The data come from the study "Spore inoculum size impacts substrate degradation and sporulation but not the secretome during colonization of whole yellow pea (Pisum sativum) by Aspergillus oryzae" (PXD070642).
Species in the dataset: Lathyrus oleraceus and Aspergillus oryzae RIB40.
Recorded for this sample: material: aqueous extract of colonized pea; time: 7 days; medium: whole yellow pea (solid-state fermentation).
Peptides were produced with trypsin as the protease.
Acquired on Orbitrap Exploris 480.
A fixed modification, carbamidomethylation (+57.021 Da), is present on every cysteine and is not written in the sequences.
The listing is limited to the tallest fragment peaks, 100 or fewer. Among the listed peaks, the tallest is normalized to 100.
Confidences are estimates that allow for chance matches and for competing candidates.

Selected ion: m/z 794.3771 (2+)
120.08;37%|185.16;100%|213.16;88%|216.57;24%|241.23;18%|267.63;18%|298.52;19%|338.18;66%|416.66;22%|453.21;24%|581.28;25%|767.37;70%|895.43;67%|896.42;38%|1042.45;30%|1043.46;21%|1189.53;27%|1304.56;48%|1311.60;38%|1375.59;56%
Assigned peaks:
y2 +YR: 338.18
y3 +D: 453.21
y4 +Q: 581.28
y6 +SV: 767.37
y7 +Q: 895.43
y8 +M(ox): 1042.45
y9 +F: 1189.53
y10 +D: 1304.56
y11 +A: 1375.59
b2 +VL: 213.16
y11-CH4SO: 1311.60
a2: 185.16
F immonium: 120.08
Peptide: VLADFM(ox)QSVQDYR (almost certain, 99%)
Modifications: oxidation on M6
Intensity explained: 81%
Backbone bonds with an ion: 9 of 12
Measured neutral mass: 1586.740 Da